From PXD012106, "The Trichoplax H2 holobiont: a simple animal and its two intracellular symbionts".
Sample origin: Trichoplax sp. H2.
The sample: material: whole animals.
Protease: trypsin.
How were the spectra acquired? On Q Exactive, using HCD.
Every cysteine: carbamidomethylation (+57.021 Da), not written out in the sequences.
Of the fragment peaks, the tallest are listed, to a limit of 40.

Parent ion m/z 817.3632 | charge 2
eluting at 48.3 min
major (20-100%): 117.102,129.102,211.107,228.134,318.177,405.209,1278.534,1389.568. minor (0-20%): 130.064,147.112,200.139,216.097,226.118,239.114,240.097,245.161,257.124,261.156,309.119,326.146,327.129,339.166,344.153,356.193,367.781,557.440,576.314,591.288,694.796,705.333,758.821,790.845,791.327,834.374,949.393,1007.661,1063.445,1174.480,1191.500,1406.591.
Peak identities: 147.11 is y1 +K; 261.16 is y2 +N; 318.18 is y3 +G; 405.21 is y4 +S; 591.29 is y5 +W; 705.33 is y6 +N; 834.37 is y7 +E; 949.39 is y8 +D; 1063.45 is y9 +N; 1191.50 is y10 +Q; 1278.53 is y11 +S; 1406.59 is y12 +Q; 228.13 is b2 +VQ; 356.19 is b3 +Q; 129.10 is y1-H2O; 1174.48 is y10-NH3; 1389.57 is y12-NH3; 694.80 is y12-H2O++; 758.82 is y13-H2O++; 211.11 is b2-NH3; 339.17 is b3-NH3; 200.14 is a2; 216.10 is int(QS); 257.12 is int(QQ)
Proposed peptides:
* VQQSQNDENWSGNK [99%]
Monoisotopic mass: 1632.7128 Da
Mass error: -0.6 ppm
Explained intensity: 83%
Bond coverage: 12 of 13
Precursor neutral mass: 1632.712 Da